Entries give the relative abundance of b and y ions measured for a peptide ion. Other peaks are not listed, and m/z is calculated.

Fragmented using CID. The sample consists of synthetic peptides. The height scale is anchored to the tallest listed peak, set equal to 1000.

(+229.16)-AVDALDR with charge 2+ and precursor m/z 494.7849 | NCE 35
175.119: 290 <y(1)+>
290.146: 10 <y(2)+>
301.207: 90 <b(1)+>
344.685: 20 <y(6)++>
400.276: 80 <b(2)+>
403.230: 20 <y(3)+>
474.267: 1000 <y(4)+>
515.303: 990 <b(3)+>
586.340: 180 <b(4)+>
589.294: 50 <y(5)+>
688.362: 70 <y(6)+>
699.424: 190 <b(5)+>
814.451: 610 <b(6)+>

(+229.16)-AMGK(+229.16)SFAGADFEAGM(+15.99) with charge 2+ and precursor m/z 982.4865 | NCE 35
301.207: 20 <b(1)+>
432.248: 20 <b(2)+>
489.269: 10 <b(3)+>
570.223: 40 <y(5)+>
576.336: 100 <b(7)++>
604.847: 30 <b(8)++>
640.365: 110 <b(9)++>
685.250: 20 <y(6)+>
697.879: 800 <b(10)++>
738.356: 20 <y(12)++>
756.287: 20 <y(7)+>
766.866: 10 <y(13)++>
771.413: 120 <b(11)++>
813.308: 60 <y(8)+>
832.387: 30 <y(14)++>
835.934: 1000 <b(12)++>
846.527: 60 <b(4)+>
871.453: 770 <b(13)++>
884.345: 50 <y(9)+>
899.964: 690 <b(14)++>
933.559: 100 <b(5)+>
1031.414: 10 <y(10)+>
1080.628: 80 <b(6)+>
1118.446: 20 <y(11)+>
1151.665: 110 <b(7)+>
1208.686: 40 <b(8)+>
1279.723: 60 <b(9)+>
1394.750: 130 <b(10)+>
1532.725: 10 <y(13)+>
1541.819: 30 <b(11)+>
1663.766: 10 <y(14)+>
1670.861: 40 <b(12)+>
1741.898: 30 <b(13)+>

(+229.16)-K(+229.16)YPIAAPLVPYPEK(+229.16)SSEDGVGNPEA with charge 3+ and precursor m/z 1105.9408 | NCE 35
316.150: 50 <y(3)+>
375.749: 50 <b(2)++>
424.276: 30 <b(3)++>
430.193: 20 <y(4)+>
480.818: 150 <b(4)++>
487.215: 30 <y(5)+>
516.336: 280 <b(5)++>
551.855: 560 <b(6)++>
586.283: 30 <y(6)+>
587.428: 110 <b(1)+>
600.381: 200 <b(7)++>
643.305: 100 <y(7)+>
656.923: 740 <b(8)++>
706.458: 1000 <b(9)++>
709.852: 20 <y(12)++>
750.491: 160 <b(2)+>
754.984: 20 <b(10)++>
758.332: 30 <y(8)+>
774.373: 10 <y(13)++>
822.899: 170 <y(14)++>
836.516: 130 <b(11)++>
847.544: 20 <b(3)+>
887.374: 20 <y(9)+>
904.431: 40 <y(15)++>
949.563: 10 <b(13)++>
952.957: 550 <y(16)++>
960.628: 120 <b(4)+>
974.406: 20 <y(10)+>
1002.492: 170 <y(17)++>
1031.665: 320 <b(5)+>
1061.438: 100 <y(11)+>
1128.192: 90 <b(14)++>
1143.079: 20 <y(20)++>
1171.708: 70 <b(15)++>
1215.224: 50 <b(16)++>
1279.745: 160 <b(17)++>
1283.666: 10 <y(23)++>
1312.839: 150 <b(8)+>
1337.259: 480 <b(18)++>
1365.770: 60 <b(19)++>
1411.908: 620 <b(9)+>
1415.304: 430 <b(20)++>
1418.696: 110 <y(12)+>
1443.815: 120 <b(21)++>
1500.836: 970 <b(22)++>
1547.739: 10 <y(13)+>
1644.791: 150 <y(14)+>
1672.024: 60 <b(11)+>
1807.855: 20 <y(15)+>
1904.907: 460 <y(16)+>